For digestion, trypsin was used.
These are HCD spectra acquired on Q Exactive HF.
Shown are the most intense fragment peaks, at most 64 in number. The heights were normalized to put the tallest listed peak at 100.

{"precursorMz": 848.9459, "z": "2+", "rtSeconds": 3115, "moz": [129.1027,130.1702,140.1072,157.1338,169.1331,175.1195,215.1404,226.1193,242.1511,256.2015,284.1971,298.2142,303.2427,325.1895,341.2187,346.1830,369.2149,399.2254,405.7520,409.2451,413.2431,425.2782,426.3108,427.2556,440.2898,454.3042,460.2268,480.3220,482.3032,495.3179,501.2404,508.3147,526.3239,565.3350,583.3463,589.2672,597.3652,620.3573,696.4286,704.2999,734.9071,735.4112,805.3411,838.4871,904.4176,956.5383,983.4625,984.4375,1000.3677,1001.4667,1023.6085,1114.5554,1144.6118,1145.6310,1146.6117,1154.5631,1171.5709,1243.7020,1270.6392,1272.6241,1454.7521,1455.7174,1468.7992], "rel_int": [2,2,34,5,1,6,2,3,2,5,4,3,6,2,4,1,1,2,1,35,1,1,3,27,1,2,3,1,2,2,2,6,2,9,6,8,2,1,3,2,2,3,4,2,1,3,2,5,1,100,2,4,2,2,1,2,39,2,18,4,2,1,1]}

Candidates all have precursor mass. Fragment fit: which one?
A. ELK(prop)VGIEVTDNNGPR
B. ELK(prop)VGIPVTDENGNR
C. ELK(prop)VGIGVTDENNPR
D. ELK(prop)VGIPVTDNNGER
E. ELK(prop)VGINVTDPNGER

Option: B; peptide: ELK(prop)VGIPVTDENGNR. The b and y ions that match come to 12 for A, 17 for B, 11 for C, 15 for D and 11 for E.

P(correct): 90%
Peaks accounted for: {"175.1195": "y1", "215.1404": "a2", "256.2015": "int K(prop)V-28", "284.1971": "int K(prop)V", "298.2142": "int LK(prop)", "341.2187": "int K(prop)VG", "346.1830": "y3", "409.2451": "b3-18", "427.2556": "b3", "454.3042": "int LK(prop)VG", "460.2268": "y4", "501.2404": "y9^2", "508.3147": "b4-18", "526.3239": "b4", "565.3350": "b5-18", "583.3463": "b5", "589.2672": "y5", "696.4286": "b6", "704.2999": "y6", "805.3411": "y7", "904.4176": "y8", "983.4625": "y9-18", "984.4375": "y9-17", "1001.4667": "y9", "1114.5554": "y10", "1171.5709": "y11", "1270.6392": "y12", "1454.7521": "y13"}